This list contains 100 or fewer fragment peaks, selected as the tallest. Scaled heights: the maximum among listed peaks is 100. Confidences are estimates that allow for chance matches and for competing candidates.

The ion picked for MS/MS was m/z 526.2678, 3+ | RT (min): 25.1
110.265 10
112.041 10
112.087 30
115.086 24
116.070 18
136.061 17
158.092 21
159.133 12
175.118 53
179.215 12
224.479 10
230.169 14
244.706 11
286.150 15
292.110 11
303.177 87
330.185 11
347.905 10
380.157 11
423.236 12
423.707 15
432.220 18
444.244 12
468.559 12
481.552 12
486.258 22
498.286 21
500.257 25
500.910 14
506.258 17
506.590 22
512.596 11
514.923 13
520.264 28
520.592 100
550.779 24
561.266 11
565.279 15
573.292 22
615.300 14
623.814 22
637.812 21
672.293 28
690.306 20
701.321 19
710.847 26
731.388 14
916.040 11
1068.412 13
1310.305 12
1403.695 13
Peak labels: 175.118 = y(1), 303.177 = y(2), 432.220 = y(3), 561.266 = y(4), 690.306 = y(5), 423.707 = y(6)^2, 731.388 = b(4), 444.244 = b(5)^2, 573.292 = b(7)^2, 637.812 = b(8)^2, 158.092 = y(1)-NH3, 286.150 = y(2)-NH3, 672.293 = y(5)-H2O, 498.286 = b(2)-NH3, 500.257 = b(6)-NH3^2, 520.264 = prec-H2O^3, 520.592 = prec-NH3^3, 112.087 = immonium R-NH3, 230.169 = whole tag
Suggested sequence: [+229.1629]-RESEREEEQR
Match confidence: 99%
Competing matches: none close
Modifications: a TMT 6/10/11-plex tag on the N-terminus; Molecular formula: C59[13C]4H106N21[15N]O25; Error: +0.7 ppm; Bonds covered: 6 of 9; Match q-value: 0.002

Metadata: Material from Homo sapiens was analysed. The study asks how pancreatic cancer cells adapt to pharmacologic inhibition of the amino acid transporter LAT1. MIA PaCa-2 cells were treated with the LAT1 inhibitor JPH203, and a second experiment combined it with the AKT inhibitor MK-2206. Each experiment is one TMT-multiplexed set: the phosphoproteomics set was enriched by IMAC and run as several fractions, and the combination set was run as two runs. Sample details: strain: MIA PaCa-2; material: cells. Protease for the digest: trypsin. The spectra were recorded on Q Exactive.